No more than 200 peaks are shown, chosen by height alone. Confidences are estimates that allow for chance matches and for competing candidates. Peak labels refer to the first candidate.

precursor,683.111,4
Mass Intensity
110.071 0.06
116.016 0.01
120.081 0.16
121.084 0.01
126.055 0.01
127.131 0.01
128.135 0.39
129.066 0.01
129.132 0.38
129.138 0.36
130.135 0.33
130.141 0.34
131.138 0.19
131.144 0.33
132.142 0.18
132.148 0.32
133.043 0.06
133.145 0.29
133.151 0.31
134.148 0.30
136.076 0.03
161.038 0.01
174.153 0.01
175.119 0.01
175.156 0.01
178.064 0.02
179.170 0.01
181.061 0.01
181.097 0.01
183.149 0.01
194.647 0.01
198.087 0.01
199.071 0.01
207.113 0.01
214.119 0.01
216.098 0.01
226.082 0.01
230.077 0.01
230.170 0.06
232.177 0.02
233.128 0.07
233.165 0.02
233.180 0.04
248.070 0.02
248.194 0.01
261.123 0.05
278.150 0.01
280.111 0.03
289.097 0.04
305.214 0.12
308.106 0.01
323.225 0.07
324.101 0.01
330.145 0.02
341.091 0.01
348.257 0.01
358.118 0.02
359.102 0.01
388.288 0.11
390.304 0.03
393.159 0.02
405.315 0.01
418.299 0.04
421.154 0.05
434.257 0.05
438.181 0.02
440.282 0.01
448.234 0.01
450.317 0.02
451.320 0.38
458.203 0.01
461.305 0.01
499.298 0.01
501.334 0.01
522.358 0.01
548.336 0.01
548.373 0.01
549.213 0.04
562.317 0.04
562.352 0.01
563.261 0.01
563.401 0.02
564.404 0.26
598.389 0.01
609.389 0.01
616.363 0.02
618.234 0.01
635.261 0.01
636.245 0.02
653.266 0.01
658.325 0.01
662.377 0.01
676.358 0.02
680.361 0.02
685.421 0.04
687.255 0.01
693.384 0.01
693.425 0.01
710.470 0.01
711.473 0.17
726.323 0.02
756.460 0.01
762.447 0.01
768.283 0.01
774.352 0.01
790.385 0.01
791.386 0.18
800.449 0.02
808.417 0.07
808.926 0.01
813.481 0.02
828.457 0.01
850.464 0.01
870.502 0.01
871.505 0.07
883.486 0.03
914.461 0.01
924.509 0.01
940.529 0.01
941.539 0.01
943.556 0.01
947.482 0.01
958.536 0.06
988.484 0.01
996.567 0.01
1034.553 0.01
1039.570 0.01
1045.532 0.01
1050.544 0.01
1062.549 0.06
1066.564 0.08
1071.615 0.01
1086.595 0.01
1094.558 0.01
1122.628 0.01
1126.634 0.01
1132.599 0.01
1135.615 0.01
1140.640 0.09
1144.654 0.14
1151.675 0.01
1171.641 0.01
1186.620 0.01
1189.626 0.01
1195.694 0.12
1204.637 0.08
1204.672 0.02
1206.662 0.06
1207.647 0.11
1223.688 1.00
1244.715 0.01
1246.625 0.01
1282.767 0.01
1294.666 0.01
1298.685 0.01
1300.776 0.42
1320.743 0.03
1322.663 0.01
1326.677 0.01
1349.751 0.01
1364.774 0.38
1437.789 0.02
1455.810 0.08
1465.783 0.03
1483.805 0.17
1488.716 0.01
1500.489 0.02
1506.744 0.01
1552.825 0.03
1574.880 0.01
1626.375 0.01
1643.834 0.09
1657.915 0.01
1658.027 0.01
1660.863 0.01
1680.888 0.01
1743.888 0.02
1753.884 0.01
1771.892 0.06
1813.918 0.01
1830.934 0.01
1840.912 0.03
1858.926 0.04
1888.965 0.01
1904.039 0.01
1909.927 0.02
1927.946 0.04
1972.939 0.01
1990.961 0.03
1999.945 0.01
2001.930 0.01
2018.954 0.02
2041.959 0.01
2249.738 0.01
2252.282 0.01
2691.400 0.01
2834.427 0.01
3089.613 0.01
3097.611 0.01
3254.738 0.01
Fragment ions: 451.32 is y1; 564.40 is y2; 711.47 is y3; 871.51 is y4; 958.54 is y5; 1086.60 is y6; 1246.63 is y7; 1506.74 is y9; 434.26 is b1; 562.32 is b2; 676.36 is b3; 791.39 is b4; 1223.69 is b5; 1320.74 is b6; 1483.81 is b7; 1643.83 is b8; 1771.89 is b9; 1858.93 is b10; 2018.95 is b11; 940.53 is y5-H2O; 774.35 is b4-NH3; 1206.66 is b5-NH3; 1465.78 is b7-H2O; 1753.88 is b9-H2O; 1840.91 is b10-H2O; 2001.93 is b11-NH3; 1195.69 is a5; 1455.81 is a7; 1743.89 is a9; 1830.93 is a10; 1990.96 is a11; 198.09 is internal QS-H2O; 216.10 is internal QS; 230.08 is internal ND; 233.13 is internal PY-CO; 248.07 is internal SC(+57.02); 261.12 is internal PY; 280.11 is internal C(+57.02)F-CO; 289.10 is internal C(+57.02)Q; 308.11 is internal C(+57.02)F; 324.10 is internal YC(+57.02); 421.15 is internal PYC(+57.02); 548.34 is internal DK(+304.21); 549.21 is internal PYC(+57.02)Q; 636.25 is internal PYC(+57.02)QS; 662.38 is internal NDK(+304.21); 693.43 is internal K(+304.21)PY; 120.08 is Imm-F; 133.04 is Imm-C(cam); 136.08 is Imm-Y; 305.21 is tag ion; 127.13 is reporter ion; 128.14 is reporter ion; 129.13 is reporter ion; 129.14 is reporter ion; 130.14 is reporter ion; 130.14 is reporter ion; 131.14 is reporter ion; 131.14 is reporter ion; 132.14 is reporter ion; 132.15 is reporter ion; 133.15 is reporter ion; 133.15 is reporter ion; 134.15 is reporter ion; 121.08 is Imm-F isotope
Possible sequences: {"(+304.21)-EQNDK(+304.21)PYC(+57.02)QSC(+57.02)FLK(+304.21)": "99%"}
Formula: C101[13C]21H192N24[15N]6O35S2; Calculated monoisotopic mass: 2728.4134 Da; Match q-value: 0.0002; Residues the ladder does not order: none

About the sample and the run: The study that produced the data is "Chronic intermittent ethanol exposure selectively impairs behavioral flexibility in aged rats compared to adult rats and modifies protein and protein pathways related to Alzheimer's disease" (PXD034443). Sample organism: Rattus norvegicus. Sample details: material: hippocampus; time: aged (70 weeks old at start); tmt mix: ethanol gavage and water gavage rats; fraction: 6. Protein cleavage by trypsin. Note that the instrument was Q Exactive HF.